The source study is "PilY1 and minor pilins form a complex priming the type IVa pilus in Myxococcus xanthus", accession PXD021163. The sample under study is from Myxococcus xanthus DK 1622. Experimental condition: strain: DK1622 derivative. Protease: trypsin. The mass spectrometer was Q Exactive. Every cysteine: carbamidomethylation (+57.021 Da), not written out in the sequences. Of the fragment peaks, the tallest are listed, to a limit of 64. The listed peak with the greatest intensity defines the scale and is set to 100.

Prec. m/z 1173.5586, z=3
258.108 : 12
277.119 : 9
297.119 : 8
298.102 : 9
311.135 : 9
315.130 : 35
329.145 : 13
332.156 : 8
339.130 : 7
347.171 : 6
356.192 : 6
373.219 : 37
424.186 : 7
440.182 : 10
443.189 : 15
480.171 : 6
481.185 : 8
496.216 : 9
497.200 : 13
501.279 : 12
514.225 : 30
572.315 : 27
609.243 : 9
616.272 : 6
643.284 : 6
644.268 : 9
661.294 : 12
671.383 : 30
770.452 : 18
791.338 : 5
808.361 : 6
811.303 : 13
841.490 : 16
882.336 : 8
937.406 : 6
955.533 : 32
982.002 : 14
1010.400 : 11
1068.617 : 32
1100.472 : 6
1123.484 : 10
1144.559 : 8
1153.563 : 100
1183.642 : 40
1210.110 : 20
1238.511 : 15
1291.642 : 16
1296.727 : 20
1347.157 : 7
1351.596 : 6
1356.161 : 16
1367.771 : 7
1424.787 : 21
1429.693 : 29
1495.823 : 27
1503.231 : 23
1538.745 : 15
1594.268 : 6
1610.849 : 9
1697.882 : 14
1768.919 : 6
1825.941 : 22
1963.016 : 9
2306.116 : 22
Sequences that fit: {"NAEQAFFEYIPMDHGASDAGAIDINAVVAQPTR": "99%"}
Mods: none; Formula: C154H232N42O51S; Calculated monoisotopic mass: 3517.6572 Da; Share of listed intensity explained: 91%; Cleavages seen: 26 of 32; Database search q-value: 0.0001; Source protein: Alkaline phosphatase (MXAN_1389, Q1DCH7); Protein positions: 309-341; Protein's organism: Myxococcus xanthus; Order taken from the database: N1-E3, P11-D13, P31-R33
Fragment assignments: internal-EQ = 258.108 | internal-FE = 277.119 | b(3)-H2O = 297.119 | b(3)-NH3 = 298.102 | internal-AEQ-H2O = 311.135 | b(3) = 315.130 | internal-AEQ = 329.145 | internal-QAF = 347.171 | y(3)-NH3 = 356.192 | y(3) = 373.219 | internal-FFE = 424.186 | internal-FEY = 440.182 | b(4) = 443.189 | internal-PMDH = 481.185 | b(5)-H2O = 496.216 | b(5)-NH3 = 497.200 | y(4) = 501.279 | b(5) = 514.225 | y(5) = 572.315 | internal-PMDHGA = 609.243 | b(6)-H2O = 643.284 | b(6)-NH3 = 644.268 | b(6) = 661.294 | y(6) = 671.383 | y(7) = 770.452 | b(7)-NH3 = 791.338 | b(7) = 808.361 | y(8) = 841.490 | b(8) = 937.406 | y(9) = 955.533 | y(20)²⁺ = 982.002 | y(10) = 1068.617 | b(9) = 1100.472 | y(23)-H2O²⁺ = 1144.559 | y(23)²⁺ = 1153.563 | y(11) = 1183.642 | y(24)²⁺ = 1210.110 | y(25)²⁺ = 1291.642 | y(12) = 1296.727 | y(26)-H2O²⁺ = 1347.157 | y(26)²⁺ = 1356.161 | y(13) = 1367.771 | y(14) = 1424.787 | y(27)²⁺ = 1429.693 | y(15) = 1495.823 | y(28)²⁺ = 1503.231 | y(29)²⁺ = 1538.745 | y(30)-NH3²⁺ = 1594.268 | y(16) = 1610.849 | y(17) = 1697.882 | y(18) = 1768.919 | y(19) = 1825.941 | y(20) = 1963.016 | y(23) = 2306.116